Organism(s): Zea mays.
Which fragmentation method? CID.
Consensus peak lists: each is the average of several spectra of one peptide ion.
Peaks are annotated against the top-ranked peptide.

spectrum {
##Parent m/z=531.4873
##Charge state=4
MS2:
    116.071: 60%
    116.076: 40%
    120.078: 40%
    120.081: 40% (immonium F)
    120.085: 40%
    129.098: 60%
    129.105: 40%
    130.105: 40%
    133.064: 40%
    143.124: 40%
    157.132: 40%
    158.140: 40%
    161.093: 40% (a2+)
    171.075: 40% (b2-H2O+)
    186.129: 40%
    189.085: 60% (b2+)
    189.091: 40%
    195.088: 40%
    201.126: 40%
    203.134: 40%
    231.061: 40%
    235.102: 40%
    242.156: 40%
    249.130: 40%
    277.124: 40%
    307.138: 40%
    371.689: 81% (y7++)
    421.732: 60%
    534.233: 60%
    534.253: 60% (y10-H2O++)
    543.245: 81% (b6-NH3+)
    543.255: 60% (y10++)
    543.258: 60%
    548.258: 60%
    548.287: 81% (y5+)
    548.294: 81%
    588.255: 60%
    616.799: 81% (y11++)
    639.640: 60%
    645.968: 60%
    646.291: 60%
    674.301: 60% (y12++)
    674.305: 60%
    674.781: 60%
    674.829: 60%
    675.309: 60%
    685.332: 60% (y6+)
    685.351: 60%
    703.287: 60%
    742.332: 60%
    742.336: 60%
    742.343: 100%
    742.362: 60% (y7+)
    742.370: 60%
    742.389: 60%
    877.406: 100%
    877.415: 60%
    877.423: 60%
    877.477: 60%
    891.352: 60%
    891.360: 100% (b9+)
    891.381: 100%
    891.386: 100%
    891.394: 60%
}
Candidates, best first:
1. STGKDATDDFEDVGHSNTAR (confidence 90%)
Intensity explained: 25%
Residues the ladder does not order: S1-T2, G3-D8, E11-V13, S16-R20